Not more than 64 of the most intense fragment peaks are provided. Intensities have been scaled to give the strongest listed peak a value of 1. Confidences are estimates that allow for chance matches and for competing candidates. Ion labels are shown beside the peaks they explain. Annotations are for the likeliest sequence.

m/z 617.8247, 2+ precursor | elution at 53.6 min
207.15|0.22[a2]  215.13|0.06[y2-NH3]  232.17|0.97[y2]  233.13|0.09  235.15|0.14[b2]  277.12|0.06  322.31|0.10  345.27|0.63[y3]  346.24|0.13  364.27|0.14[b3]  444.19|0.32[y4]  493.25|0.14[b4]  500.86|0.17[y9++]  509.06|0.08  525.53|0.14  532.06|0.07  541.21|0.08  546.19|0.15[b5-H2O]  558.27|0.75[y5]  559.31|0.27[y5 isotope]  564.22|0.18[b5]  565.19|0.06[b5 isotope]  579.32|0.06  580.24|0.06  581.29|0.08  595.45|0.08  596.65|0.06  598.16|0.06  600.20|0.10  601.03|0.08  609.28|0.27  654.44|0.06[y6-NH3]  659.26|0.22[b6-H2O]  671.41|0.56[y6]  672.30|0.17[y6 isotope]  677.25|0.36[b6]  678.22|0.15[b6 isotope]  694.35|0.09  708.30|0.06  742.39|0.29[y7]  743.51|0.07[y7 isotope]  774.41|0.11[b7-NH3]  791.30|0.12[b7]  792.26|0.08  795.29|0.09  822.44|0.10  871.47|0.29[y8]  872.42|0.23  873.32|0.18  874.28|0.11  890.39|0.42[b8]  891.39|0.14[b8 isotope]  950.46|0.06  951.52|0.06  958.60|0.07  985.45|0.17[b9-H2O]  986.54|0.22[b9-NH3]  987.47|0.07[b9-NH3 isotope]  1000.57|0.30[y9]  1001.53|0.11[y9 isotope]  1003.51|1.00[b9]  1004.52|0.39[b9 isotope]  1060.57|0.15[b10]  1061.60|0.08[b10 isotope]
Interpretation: SFEEALNVIGR [99%]
PTMs: none
Molecular formula: C54H87N15O18
Calculated monoisotopic mass: 1233.6354 Da
Mass error: -0.4 ppm
Matched intensity: 78%
Bond coverage: 9 of 10
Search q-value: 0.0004
From protein: S100 calcium binding protein A7 like 2 (S100a7l2, G3UWB8)
Location: 66-76
Species: Mus musculus
Order not fixed by the main ion series: S1-F2

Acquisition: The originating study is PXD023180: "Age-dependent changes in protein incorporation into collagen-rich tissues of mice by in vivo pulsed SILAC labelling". The material is from Mus musculus. Sample conditions: treatment: pulsed SILAC heavy lysine diet. The peptides come from proteins digested with trypsin. Fragmentation by CID. Fragment m/z values are accurate only to about 0.5.